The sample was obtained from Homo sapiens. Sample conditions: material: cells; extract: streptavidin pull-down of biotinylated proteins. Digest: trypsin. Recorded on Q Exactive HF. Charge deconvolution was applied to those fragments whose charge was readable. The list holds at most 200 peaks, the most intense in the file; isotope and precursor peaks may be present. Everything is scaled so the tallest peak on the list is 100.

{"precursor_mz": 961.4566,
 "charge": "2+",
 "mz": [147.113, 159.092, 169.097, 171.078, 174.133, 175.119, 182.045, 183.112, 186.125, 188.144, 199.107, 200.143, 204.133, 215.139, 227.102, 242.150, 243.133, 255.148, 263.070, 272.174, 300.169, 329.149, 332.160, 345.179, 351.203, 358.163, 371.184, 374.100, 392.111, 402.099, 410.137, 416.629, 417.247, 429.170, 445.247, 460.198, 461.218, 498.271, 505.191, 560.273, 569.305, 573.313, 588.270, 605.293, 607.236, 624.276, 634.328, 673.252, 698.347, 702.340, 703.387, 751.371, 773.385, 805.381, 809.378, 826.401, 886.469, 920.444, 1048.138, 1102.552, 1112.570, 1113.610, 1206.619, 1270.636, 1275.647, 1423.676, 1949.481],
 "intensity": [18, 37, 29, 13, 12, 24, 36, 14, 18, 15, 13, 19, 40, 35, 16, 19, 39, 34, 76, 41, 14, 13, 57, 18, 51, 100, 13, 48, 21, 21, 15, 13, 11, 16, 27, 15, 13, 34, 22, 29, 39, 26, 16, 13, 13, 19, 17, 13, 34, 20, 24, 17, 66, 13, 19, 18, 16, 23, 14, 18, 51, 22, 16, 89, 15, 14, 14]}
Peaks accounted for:
- y(1), 147.113
- y(2), 204.133
- y(3), 351.203
- y(4), 498.271
- y(5), 569.305
- y(6), 698.347
- y(7), 826.401
- y(9), 1102.552
- y(11), 1270.636
- b(2), 243.133
- b(3), 358.163
- b(4), 505.191
- y(7)-NH3, 809.378
- a(2), 215.139
- int(PAY), 332.160
- int(EDM[+15.9949]-H2O), 374.100
- int(EDM[+15.9949]), 392.111
- int(DM[+15.9949]F), 410.137
- int(PAYLQE), 702.340
Candidate: LEDM[+15.9949]FPAYLQEAFFGK
Estimated confidence: 0.99
Calculated mass: 1920.8968 Da | Share of listed intensity explained: 41% | Cleavages seen: 12 of 15 | Order not fixed by the main ion series: L1-E2, P6-A7, Y8-L9